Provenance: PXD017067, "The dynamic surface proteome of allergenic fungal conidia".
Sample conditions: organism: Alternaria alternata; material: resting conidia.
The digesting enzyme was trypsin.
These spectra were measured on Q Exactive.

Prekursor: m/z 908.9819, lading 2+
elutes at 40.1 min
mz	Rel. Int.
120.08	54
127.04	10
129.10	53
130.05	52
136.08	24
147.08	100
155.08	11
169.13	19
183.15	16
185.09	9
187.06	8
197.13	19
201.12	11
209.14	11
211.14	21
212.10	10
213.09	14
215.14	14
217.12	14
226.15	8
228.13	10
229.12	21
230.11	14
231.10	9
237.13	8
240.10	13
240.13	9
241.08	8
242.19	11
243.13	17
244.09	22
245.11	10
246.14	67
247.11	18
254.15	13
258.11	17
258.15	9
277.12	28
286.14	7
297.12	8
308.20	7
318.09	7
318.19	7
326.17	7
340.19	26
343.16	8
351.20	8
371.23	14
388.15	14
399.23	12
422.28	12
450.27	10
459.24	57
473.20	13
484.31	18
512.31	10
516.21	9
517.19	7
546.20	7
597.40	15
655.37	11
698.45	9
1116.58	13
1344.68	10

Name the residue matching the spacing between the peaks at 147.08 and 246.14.
The match is valine (V): gap 99.06, residue mass 99.07.

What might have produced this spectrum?
IKELLTTSDDLDQVVQ (prob. 0.99)

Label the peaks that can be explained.
y1-NH3: 130.05
y1: 147.08
y2-H2O: 228.13
y2-NH3: 229.12
b2: 242.19
y2: 246.14
int. SDD: 318.09
int. DQV: 343.16
b3: 371.23
b4: 484.31
b5: 597.40
b6: 698.45
b10: 1116.58
b12: 1344.68

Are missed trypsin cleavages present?
1 (after K2).

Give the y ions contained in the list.
y1 and y2.